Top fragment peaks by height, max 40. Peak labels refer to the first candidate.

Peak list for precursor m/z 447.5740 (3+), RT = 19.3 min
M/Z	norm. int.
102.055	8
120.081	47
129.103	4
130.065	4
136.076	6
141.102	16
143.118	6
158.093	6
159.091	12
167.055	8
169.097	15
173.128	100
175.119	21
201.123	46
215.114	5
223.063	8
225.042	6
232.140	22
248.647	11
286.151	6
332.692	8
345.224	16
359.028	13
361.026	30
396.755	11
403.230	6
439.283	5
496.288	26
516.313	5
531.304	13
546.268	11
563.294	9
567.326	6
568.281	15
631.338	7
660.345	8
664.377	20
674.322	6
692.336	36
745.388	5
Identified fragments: 175.119 y1 +R, 232.140 y2 +G, 345.224 y3 +I, 531.304 y4 +W, 660.345 y5 +E, 568.281 b5, 158.093 y1-NH3, 215.114 y2-NH3, 102.055 imm. E, 159.091 imm. W
Sequence: RPEQGLEWIGR
Probability correct: 99%
Close rivals: none in contention
Intensity explained: 21%
Bond coverage: 6 of 10
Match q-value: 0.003
Peptide ends: one end was not made by the enzyme
Residues the ladder does not order: R1-G5

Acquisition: For digestion, trypsin was used. Acquisition: HCD on Q Exactive HF.